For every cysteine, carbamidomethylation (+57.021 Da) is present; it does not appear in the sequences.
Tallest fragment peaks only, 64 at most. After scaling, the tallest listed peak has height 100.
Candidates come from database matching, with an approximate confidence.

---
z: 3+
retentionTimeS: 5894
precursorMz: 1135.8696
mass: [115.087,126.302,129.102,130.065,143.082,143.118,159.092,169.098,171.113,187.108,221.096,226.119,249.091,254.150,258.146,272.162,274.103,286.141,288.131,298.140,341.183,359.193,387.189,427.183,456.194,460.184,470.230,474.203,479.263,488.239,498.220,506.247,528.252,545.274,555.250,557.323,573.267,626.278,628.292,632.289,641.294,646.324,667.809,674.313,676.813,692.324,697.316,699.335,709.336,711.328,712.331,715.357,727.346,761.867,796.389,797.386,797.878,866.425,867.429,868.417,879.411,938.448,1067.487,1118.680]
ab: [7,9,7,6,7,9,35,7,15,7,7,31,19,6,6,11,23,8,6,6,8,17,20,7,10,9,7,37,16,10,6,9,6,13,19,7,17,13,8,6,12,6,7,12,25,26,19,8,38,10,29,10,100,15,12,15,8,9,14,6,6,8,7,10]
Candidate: M[+15.9949]TPQPGVPAEEAGAAVAAESSTGTWTTVWTDGLT
Posterior probability: 60%
Close rivals: something unlisted, 40%
Annotated peaks: 159.092 Imm-W | 221.096 a(2) | 249.091 b(2) | 254.150 PGV internal | 272.162 y(3)-H2O | 274.103 TDG internal | 286.141 DGL internal | 298.140 PAE internal | 387.189 y(4)-H2O | 427.183 PAEE internal | 456.194 b(4)-H2O | 460.184 WTDG internal | 474.203 b(4) | 479.263 PQPGV internal | 488.239 y(5)-H2O | 498.220 PAEEA internal | 506.247 y(5) | 674.313 y(6)-H2O | 692.324 y(6) | 709.336 b(7)-H2O | 727.346 b(7)

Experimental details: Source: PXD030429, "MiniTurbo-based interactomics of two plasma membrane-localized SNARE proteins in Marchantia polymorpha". Species sampled: Marchantia polymorpha. Proteins were digested with trypsin. Fragmentation by HCD; spectra measured on Q Exactive.